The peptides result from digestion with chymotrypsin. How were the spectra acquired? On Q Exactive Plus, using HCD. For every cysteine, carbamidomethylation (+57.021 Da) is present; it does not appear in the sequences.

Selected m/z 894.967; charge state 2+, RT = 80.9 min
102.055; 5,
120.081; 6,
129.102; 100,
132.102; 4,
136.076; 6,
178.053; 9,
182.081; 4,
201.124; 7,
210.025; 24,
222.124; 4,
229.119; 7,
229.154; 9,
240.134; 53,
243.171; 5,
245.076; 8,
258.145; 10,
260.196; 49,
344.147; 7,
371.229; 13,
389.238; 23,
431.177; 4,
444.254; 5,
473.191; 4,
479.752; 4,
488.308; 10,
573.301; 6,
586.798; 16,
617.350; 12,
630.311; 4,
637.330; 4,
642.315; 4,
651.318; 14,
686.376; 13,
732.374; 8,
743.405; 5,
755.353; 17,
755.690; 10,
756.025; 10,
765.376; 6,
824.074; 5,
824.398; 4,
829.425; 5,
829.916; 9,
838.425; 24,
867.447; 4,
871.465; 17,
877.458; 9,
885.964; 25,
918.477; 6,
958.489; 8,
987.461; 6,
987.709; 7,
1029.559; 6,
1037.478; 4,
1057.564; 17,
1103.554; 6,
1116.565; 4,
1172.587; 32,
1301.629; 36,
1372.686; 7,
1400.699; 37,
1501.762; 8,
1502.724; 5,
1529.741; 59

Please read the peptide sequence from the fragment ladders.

With a charge of 2+, the precursor at m/z 894.967 amounts to 1787.919 Da as a neutral molecule.

y series | from C-terminus | start H2O + H+ (19.018):
y1 132.102: +113.084 = L/I
y2 260.196: +128.094 = K
y3 389.238: +129.042 = E
y4 488.308: +99.070 = V
y5 617.350: +129.042 = E
y6 732.374: +115.024 = D
y8 918.477: +186.103 = a mass that would fit S + V
y10 1103.554: +185.077 = a mass that would fit A + N, or G + Q
y? 1501.762: +398.208 = a gap (residues unknown)
From the final y ion to the whole peptide (MH+): 287.16 = a gap (residues unknown)

b ions read from the N-terminal end; the starting point is a proton (1.007):
b2 201.124: +200.117 = a mass that would fit L/I + S, or T + V
b4 444.254: +243.130 = a mass that would fit D + K, or R + S
b5 573.301: +129.047 = E
b6 686.376: +113.075 = L/I
b7 743.405: +57.029 = G
b8 871.465: +128.060 = Q
b9 958.489: +87.024 = S
b10 1057.564: +99.075 = V
b11 1172.587: +115.023 = D
b12 1301.629: +129.042 = E
b13 1400.699: +99.070 = V
b14 1529.741: +129.042 = E
Whole peptide (MH+, less water) minus the last b ion: 241.18 = a mass that would fit K + L/I

The complement of y 1501.762 lies 87.05 from b 201.124: S
The complement of y 1501.762 lies 156.08 from b 444.254: R

Partial sequence: {200.117}SRELGQSVDEVEKL. L stands for leucine or isoleucine, which have the same mass.

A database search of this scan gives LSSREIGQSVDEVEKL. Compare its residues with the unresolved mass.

200.117 = LS (calculated 200.116)
Total: 1787.927 Da calculated, 1787.919 Da from the precursor.

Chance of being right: 0.99
Fragment ions: 102.06 -> Imm-E, 132.10 -> y1, 201.12 -> b2, 229.12 -> internal EV, 240.13 -> internal EK-H2O, 243.17 -> y2-NH3, 245.08 -> internal DE, 258.15 -> internal EK, 260.20 -> y2, 344.15 -> internal VDE, 371.23 -> y3-H2O, 389.24 -> y3, 431.18 -> internal SVDE, 444.25 -> b4, 473.19 -> internal DEVE, 479.75 -> b9++, 488.31 -> y4, 573.30 -> b5, 586.80 -> b11++, 617.35 -> y5, 642.32 -> b12-H2O++, 651.32 -> b12++, 686.38 -> b6, 732.37 -> y6, 743.41 -> b7, 765.38 -> b14++, 829.43 -> b15++, 829.92 -> y15-NH3++, 838.43 -> y15++, 871.47 -> b8, 885.96 -> p-H2O++, 918.48 -> y8, 958.49 -> b9, 1057.56 -> b10, 1103.55 -> y10, 1172.59 -> b11, 1301.63 -> b12, 1400.70 -> b13, 1501.76 -> y13, 1529.74 -> b14